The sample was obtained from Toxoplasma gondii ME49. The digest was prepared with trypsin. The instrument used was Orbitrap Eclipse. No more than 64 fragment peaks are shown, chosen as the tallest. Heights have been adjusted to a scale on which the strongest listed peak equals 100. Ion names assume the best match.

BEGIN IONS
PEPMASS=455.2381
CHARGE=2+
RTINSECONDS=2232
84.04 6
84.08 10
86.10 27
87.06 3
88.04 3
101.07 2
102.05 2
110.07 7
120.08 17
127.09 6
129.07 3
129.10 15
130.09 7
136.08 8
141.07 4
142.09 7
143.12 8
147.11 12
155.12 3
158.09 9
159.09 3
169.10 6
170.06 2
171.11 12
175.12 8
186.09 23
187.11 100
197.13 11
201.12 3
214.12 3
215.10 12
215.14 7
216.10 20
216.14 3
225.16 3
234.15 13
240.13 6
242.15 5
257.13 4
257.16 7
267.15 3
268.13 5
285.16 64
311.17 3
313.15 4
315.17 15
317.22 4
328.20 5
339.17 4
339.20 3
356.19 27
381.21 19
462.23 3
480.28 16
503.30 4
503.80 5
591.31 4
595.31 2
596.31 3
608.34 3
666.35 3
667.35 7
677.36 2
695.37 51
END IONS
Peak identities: y1 +K 147.11; y2 +S 234.15; y3 +F 381.21; y4 +V 480.28; y5 +Q 608.34; y6 +S 695.37; b2 +DV 215.10; y1-H2O 129.10; y1-NH3 130.09; y2-H2O 216.14; y5-NH3 591.31; y6-H2O 677.36; a1 88.04; a2 187.11; int VSQ 315.17; int SQVF 462.23; Imm-Q-NH3 84.04; Imm-K-NH3 84.08; Imm-Q 101.07; Imm-F 120.08
Best candidate: DVSQVFSK, probability 0.99
PTMs: none
Calculated mass: 908.4603 Da
Explained intensity: 47%
Cleavages seen: 6 of 7
Source protein: Transporter, major facilitator family protein (TGME49_229150, S8F381)
Position in protein: 831-838
Taxon: Toxoplasma gondii
Precursor neutral mass: 908.462 Da